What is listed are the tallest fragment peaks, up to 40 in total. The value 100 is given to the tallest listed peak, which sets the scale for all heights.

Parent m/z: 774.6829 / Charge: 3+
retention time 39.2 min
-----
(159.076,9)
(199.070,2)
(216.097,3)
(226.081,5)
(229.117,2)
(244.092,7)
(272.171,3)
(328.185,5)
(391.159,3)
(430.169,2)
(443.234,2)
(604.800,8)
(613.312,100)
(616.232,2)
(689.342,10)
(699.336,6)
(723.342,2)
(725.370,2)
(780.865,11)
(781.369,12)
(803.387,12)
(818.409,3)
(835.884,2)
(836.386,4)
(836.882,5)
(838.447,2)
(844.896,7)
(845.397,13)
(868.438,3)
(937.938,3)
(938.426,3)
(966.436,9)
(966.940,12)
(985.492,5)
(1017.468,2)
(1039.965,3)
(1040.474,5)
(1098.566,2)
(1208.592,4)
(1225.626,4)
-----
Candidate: ENFGE[Carbamidomethyl]QYGDPGWGQSQGRPR
ID confidence: 0.40
What each peak is:
272.17  y2 +PR
443.23  y8++
613.31  y11++ +PGW
699.34  y13++ +GD
780.87  y14++ +Y
844.90  y15++ +Q
966.44  y17++ +GE[Carbamidomethyl]
1039.97  y18++ +F
244.09  b2 +EN
391.16  b3 +F
868.44  y8-NH3
1208.59  y11-NH3
604.80  y11-NH3++
835.88  y15-H2O++
836.39  y15-NH3++
226.08  b2-H2O
430.17  b4-H2O
616.23  b5-H2O
216.10  a2
781.37  y14++ isotope
836.88  y15-NH3++ isotope
845.40  y15++ isotope
966.94  y17++ isotope
1040.47  y18++ isotope

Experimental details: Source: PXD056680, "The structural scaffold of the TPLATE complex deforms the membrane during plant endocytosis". The sample material stems from Arabidopsis thaliana. The sample was digested using trypsin.